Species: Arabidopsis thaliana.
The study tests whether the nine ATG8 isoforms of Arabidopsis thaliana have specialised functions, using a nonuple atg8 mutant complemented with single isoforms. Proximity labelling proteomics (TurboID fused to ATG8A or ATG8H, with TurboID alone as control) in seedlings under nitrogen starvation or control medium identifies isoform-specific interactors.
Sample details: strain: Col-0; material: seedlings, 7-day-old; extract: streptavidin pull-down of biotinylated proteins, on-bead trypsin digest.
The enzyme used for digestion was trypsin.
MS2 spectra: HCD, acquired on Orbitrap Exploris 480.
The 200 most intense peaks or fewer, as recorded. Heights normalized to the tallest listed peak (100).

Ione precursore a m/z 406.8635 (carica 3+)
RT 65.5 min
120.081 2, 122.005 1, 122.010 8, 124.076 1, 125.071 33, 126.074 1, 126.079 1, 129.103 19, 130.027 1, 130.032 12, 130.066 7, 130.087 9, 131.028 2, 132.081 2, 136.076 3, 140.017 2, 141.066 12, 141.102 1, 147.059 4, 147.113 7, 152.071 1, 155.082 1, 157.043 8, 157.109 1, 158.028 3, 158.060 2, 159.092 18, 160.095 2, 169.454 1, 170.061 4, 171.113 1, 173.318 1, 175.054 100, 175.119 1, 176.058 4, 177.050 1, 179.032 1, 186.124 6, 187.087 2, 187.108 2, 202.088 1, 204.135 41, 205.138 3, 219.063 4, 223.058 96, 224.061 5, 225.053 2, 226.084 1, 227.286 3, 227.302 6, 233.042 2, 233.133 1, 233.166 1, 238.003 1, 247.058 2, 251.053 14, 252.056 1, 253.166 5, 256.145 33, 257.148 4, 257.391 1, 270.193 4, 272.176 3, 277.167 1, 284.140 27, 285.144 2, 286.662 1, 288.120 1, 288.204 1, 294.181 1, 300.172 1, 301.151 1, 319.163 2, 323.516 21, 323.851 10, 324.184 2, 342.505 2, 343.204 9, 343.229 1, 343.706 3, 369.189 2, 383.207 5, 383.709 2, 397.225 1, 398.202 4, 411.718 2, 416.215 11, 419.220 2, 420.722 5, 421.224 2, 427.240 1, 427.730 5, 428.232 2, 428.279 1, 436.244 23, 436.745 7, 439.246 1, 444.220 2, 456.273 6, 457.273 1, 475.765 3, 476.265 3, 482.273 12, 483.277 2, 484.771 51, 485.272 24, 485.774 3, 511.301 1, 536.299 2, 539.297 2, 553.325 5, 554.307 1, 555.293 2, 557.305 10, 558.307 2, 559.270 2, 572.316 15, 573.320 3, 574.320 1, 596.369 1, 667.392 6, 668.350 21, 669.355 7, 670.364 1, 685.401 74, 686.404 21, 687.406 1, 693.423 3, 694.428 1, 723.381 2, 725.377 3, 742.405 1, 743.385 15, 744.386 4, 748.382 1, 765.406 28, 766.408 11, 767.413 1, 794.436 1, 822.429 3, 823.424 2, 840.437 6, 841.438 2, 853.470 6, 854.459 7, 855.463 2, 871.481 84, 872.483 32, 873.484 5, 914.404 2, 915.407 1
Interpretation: TC[+45.9877]PWLRPDGK, very high, 99%
Explained intensity: 69% | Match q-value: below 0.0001 | Order not fixed by the main ion series: none
Fragment matches:
147.113 y1
204.135 y2
319.163 y3
416.215 y4
572.316 y5
286.662 y5(2+)
685.401 y6
343.204 y6(2+)
871.481 y7
436.244 y7(2+)
484.771 y8(2+)
323.516 y8(3+)
559.270 y9(2+)
251.053 b2
129.103 y1-H2O
130.087 y1-NH3
186.124 y2-H2O
187.108 y2-NH3
301.151 y3-H2O
398.202 y4-H2O
554.307 y5-H2O
555.293 y5-NH3
667.392 y6-H2O
853.470 y7-H2O
854.459 y7-NH3
427.240 y7-H2O(2+)
427.730 y7-NH3(2+)
475.765 y8-H2O(2+)
233.042 b2-H2O
223.058 a2
219.063 internal-C[+45.9877]P-CO
247.058 internal-C[+45.9877]P
256.145 internal-PW-CO
270.193 internal-LR
272.176 internal-WL-CO
284.140 internal-PW
300.172 internal-WL
369.189 internal-RPD
397.225 internal-PWL
456.273 internal-WLR
482.273 internal-LRPD
553.325 internal-PWLR
765.406 internal-PWLRPD
159.092 imm W
160.095 imm W M+1
205.138 y2 M+1
224.061 a2 M+1
252.056 b2 M+1
257.148 internal-PW-CO M+1
285.144 internal-PW M+1
323.851 y8(3+) M+1
324.184 y8(3+) M+2
343.706 y6(2+) M+1
428.232 y7-NH3(2+) M+1
436.745 y7(2+) M+1
457.273 internal-WLR M+1
476.265 y8-H2O(2+) M+1
483.277 internal-LRPD M+1
485.272 y8(2+) M+1
485.774 y8(2+) M+2
573.320 y5 M+1
574.320 y5 M+2
686.404 y6 M+1
687.406 y6 M+2
766.408 internal-PWLRPD M+1
767.413 internal-PWLRPD M+2
855.463 y7-NH3 M+1
872.483 y7 M+1
873.484 y7 M+2